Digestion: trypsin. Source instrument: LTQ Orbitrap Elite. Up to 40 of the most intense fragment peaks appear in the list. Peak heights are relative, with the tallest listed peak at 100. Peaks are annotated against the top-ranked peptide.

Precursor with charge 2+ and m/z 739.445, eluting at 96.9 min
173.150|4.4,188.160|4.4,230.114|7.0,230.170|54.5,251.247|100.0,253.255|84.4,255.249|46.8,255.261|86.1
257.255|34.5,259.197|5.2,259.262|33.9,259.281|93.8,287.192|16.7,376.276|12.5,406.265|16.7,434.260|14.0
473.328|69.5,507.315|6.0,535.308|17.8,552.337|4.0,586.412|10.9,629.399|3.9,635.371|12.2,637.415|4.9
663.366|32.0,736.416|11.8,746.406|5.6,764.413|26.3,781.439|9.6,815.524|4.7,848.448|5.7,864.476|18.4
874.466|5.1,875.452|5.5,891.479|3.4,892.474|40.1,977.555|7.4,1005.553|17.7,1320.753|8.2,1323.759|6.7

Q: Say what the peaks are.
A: y_2 (473.328), intact tag (230.170), b_6 (892.474), b_4 (663.366), b_5 (764.413), a_6 (864.476), b_3 (535.308), b_7 (1005.553), b_1 (287.192), a_2 (406.265), b_2 (434.260), y_1 (376.276), a_4 (635.371), a_5 (736.416), y_3 (586.412), a_3 (507.315), b_5-H2O (746.406), b_6-NH3 (875.452), a_1 (259.197), b_6-H2O (874.466), y_5 (815.524)

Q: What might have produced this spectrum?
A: [TMT6plex]-GFTQTQLPK[TMT6plex] - 99%

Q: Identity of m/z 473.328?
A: At m/z 473.328 the ion is y_2, which denotes the last 2 residues (PK), charge 1+.